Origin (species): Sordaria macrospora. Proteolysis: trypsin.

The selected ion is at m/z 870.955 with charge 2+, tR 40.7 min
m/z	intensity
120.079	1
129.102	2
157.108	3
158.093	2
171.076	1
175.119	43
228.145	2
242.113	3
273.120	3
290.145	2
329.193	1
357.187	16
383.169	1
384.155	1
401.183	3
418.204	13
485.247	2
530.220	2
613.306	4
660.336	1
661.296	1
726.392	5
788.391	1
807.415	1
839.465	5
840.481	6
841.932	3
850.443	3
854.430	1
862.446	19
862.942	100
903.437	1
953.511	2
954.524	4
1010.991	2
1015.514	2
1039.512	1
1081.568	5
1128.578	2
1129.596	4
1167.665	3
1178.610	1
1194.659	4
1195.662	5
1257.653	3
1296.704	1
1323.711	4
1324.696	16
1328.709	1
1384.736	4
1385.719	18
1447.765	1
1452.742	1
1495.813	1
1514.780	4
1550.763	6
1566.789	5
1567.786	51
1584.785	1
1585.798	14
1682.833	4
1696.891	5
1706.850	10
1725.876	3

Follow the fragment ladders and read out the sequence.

Since the precursor at m/z 870.955 has charge 2+, its neutral mass is 1739.895 Da.

y series | from C-terminus | start H2O + H+ (19.018):
y1 175.119: +156.101 = R
y2 290.145: +115.026 = D
y3 418.204: +128.059 = Q
y5 660.336: +242.132 = a mass that would fit E + L/I, or K + N
y6 788.391: +128.055 = Q
y8 1015.514: +227.123 = a mass that would fit A + R, or L/I + N, or Q + V
y? 1584.785: +569.271 = a stretch of undetermined residues
MH+ minus the last y ion: 156.12 = R

In the b series, reading runs from the N-terminus and begins at a proton (1.007):
b2 228.145: +227.138 = a mass that would fit A + R, or L/I + N, or Q + V
b3 357.187: +129.042 = E
b? 485.247: +128.060 = a mass that would fit Q, or A + G
b? 613.306: +128.059 = Q
b? 726.392: +113.086 = L/I
b? 839.465: +113.073 = L/I
b? 953.511: +114.046 = N
b? 1081.568: +128.057 = Q
b? 1194.659: +113.091 = L/I
b? 1323.711: +129.052 = E
b? 1566.789: +243.078 = a mass that would fit D + Q, or E + N
Taking water and the last b ion from MH+ leaves 156.10 = R

Joining the ladders at b 228.145 and y 1584.785: 71.02 = A

What the steps support is RAE<128.060>QLLNQLEQDR; they leave the rest open. I and L are not distinguished.

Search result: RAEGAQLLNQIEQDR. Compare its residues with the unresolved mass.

- GA: calculated 128.059, observed 128.060
The whole peptide comes to 1739.891 Da, against 1739.895 measured.

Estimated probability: 0.99
Identified fragments:
175.119,y1
290.145,y2
418.204,y3
660.336,y5
788.391,y6
1015.514,y8
1384.736,y12
1584.785,y14
228.145,b2
357.187,b3
485.247,b5
613.306,b6
726.392,b7
839.465,b8
953.511,b9
1081.568,b10
1194.659,b11
1323.711,b12
1566.789,b14
157.108,y1-H2O
158.093,y1-NH3
273.120,y2-NH3
401.183,y3-NH3
530.220,y4-NH3
1567.786,y14-NH3
329.193,a3
862.446,precursor-NH3^2
1195.662,b11+i